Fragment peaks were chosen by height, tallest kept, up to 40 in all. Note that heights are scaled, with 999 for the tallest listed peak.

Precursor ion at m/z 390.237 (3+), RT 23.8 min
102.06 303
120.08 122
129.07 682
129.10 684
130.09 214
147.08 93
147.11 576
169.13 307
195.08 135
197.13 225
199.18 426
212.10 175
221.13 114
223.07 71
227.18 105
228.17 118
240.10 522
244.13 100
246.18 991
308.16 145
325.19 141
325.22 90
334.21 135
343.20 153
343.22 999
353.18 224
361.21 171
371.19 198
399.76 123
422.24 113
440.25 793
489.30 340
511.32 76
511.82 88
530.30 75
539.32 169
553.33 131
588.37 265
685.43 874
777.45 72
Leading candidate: EQLLPVKDVK
How sure: 0.99
Modified residues: none
Formula: C53H93N13O16
Explained intensity: 82%
Backbone bonds with an ion: 7 of 9
Neutral mass: 1167.689 Da
Order not fixed by the main ion series: E1-L3
Marked peaks: y6 2+ 343.22, y2 246.18, y6 685.43, int. PVKD 440.25, y1-H2O 129.10, y1 147.11, b2-H2O 240.10, int. LL-CO 199.18, y4 489.30, int. PV-CO 169.13, a1 102.06, y5 588.37, int. PV 197.13, b3-H2O 353.18, y1-NH3 130.09, b3 371.19, y3 361.21, int. PVKDV 539.32, a3 343.20, y6-H2O 2+ 334.21, y7 2+ 399.76, y2-H2O 228.17, int. LL 227.18, int. KD 244.13, int. PVK 325.22, y9-NH3 2+ 511.82, y9-H2O 2+ 511.32

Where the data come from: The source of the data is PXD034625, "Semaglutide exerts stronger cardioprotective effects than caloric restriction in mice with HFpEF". Sampled organism(s): Mus musculus. Recorded for this sample: material: blood plasma. The peptides result from digestion with trypsin. Fragmentation was carried out by HCD.